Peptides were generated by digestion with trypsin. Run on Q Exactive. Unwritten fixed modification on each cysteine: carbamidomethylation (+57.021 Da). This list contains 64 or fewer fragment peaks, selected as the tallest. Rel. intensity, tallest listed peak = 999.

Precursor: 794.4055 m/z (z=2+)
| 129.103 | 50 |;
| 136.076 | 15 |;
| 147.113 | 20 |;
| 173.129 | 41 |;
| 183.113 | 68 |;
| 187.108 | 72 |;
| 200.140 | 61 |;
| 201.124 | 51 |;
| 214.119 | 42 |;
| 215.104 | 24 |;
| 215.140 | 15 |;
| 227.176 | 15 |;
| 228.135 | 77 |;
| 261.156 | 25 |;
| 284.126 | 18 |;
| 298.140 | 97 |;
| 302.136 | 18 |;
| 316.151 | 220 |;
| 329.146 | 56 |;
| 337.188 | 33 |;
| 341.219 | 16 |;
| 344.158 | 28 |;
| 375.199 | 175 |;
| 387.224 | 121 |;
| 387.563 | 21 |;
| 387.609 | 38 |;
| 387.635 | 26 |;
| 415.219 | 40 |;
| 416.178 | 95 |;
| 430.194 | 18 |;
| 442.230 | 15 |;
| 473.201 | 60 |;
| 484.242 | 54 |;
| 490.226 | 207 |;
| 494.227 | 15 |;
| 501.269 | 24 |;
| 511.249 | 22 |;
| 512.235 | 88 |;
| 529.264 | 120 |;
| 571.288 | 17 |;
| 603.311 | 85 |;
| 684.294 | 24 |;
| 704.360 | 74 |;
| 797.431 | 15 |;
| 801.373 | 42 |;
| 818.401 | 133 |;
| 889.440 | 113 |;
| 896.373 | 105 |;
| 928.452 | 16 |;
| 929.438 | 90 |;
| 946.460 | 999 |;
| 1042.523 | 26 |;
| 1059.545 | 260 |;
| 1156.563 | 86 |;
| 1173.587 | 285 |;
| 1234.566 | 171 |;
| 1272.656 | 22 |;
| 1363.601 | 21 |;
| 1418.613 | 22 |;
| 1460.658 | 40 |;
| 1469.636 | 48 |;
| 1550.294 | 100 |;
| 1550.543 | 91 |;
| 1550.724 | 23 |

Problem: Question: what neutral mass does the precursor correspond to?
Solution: From (m/z − 1.00728) × 2 we get 1586.796 Da.

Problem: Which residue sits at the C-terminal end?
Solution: Lysine, written K.

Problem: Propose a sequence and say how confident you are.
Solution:
* ISDVNIGANTIDNGGK: 0.99

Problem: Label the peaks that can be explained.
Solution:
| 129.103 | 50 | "y1-H2O";
| 136.076 | 15 | "?";
| 147.113 | 20 | "y1";
| 173.129 | 41 | "a2";
| 183.113 | 68 | "b2-H2O";
| 187.108 | 72 | "y2-NH3";
| 200.140 | 61 | "int(NI-CO)";
| 201.124 | 51 | "b2";
| 214.119 | 42 | "int(VN)";
| 215.104 | 24 | "int(DV)";
| 215.140 | 15 | "int(TI)";
| 227.176 | 15 | "?";
| 228.135 | 77 | "int(NI)";
| 261.156 | 25 | "y3";
| 284.126 | 18 | "int(SDV-H2O)";
| 298.140 | 97 | "b3-H2O";
| 302.136 | 18 | "int(SDV)";
| 316.151 | 220 | "b3";
| 329.146 | 56 | "int(DVN)";
| 337.188 | 33 | "?";
| 341.219 | 16 | "?";
| 344.158 | 28 | "int(GANT)";
| 375.199 | 175 | "y4";
| 387.224 | 121 | "a4";
| 387.563 | 21 | "?";
| 387.609 | 38 | "?";
| 387.635 | 26 | "?";
| 415.219 | 40 | "b4";
| 416.178 | 95 | "int(SDVN)";
| 430.194 | 18 | "?";
| 442.230 | 15 | "int(DVNI)";
| 473.201 | 60 | "y5-NH3";
| 484.242 | 54 | "?";
| 490.226 | 207 | "y5";
| 494.227 | 15 | "?";
| 501.269 | 24 | "a5";
| 511.249 | 22 | "b5-H2O";
| 512.235 | 88 | "b5-NH3";
| 529.264 | 120 | "b5";
| 571.288 | 17 | "?";
| 603.311 | 85 | "y6";
| 684.294 | 24 | "?";
| 704.360 | 74 | "y7";
| 797.431 | 15 | "?";
| 801.373 | 42 | "y8-NH3";
| 818.401 | 133 | "y8";
| 889.440 | 113 | "y9";
| 896.373 | 105 | "?";
| 928.452 | 16 | "y10-H2O";
| 929.438 | 90 | "y10-NH3";
| 946.460 | 999 | "y10";
| 1042.523 | 26 | "y11-NH3";
| 1059.545 | 260 | "y11";
| 1156.563 | 86 | "y12-NH3";
| 1173.587 | 285 | "y12";
| 1234.566 | 171 | "?";
| 1272.656 | 22 | "y13";
| 1363.601 | 21 | "?";
| 1418.613 | 22 | "?";
| 1460.658 | 40 | "?";
| 1469.636 | 48 | "?";
| 1550.294 | 100 | "?";
| 1550.543 | 91 | "?";
| 1550.724 | 23 | "?"
Probable second peptide in the scan: KPEPIQPDYWCR [z=2] - y4 684.294, y6 896.373, y9 1234.566, y11 1460.658